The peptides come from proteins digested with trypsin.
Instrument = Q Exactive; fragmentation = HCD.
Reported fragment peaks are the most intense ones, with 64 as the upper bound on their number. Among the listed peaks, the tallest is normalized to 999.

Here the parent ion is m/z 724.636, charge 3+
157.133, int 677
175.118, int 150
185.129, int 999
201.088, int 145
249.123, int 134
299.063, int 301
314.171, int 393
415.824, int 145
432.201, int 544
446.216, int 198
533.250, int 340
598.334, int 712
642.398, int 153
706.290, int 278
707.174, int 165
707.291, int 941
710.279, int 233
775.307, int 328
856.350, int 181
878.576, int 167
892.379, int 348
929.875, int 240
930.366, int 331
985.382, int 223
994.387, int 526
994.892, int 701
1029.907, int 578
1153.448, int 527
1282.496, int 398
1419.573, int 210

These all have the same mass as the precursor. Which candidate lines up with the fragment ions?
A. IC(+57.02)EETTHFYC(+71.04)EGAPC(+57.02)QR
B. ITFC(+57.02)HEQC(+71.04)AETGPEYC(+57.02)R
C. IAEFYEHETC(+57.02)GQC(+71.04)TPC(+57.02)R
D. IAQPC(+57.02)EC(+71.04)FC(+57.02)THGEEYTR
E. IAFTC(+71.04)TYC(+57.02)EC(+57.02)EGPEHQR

Answer: C

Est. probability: 90%
Peak identities:
b2+	185.129
y5+	707.291
y15++ M+1	994.892
a2+	157.133
y16++	1029.907
y3+	432.201
y9+	1153.448
y15++	994.387
y10+	1282.496
b3+	314.171
y7+	892.379
y4+	533.250
y14++	929.875
y11++	710.279
y15-H2O++	985.382
y11+	1419.573
y13++	856.350
y1+	175.118
int(AE)	201.088